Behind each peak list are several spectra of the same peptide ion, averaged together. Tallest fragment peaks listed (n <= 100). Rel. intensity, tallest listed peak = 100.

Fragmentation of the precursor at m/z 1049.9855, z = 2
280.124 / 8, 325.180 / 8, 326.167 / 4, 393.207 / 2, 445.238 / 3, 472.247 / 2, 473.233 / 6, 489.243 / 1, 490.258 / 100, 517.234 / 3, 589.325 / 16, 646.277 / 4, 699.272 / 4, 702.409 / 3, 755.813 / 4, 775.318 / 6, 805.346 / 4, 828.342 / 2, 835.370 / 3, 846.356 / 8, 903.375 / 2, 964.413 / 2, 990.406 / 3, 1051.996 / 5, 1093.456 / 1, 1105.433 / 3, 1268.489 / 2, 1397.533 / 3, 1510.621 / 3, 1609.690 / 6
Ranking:
  C(cam)ATALEEAGSDYEIVPINF 99%
PTMs: carbamidomethylation on C1
Formula: C92H139N21O33S
Theoretical neutral mass: 2097.9565 Da
Protein: Glutathione S-transferase 1 (GST1, P12653)
Residues whose order the peaks leave open: C1-L5, N18-F19
Fragment annotation: y4 490.26; y5 589.33; y2 280.12; PIN internal 325.18; b8 846.36; b15 1609.69; y4-NH3 473.23; b7 775.32; b6 646.28; b14 1510.62; b10 990.41; b11 1105.43; b5 517.23; b13 1397.53; y6 702.41; b12 1268.49; y3 393.21; b9 903.38; y4-H2O 472.25; b8-H2O 828.34; a5 489.24

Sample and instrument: The sample derives from Zea mays. Ions fragmented via CID.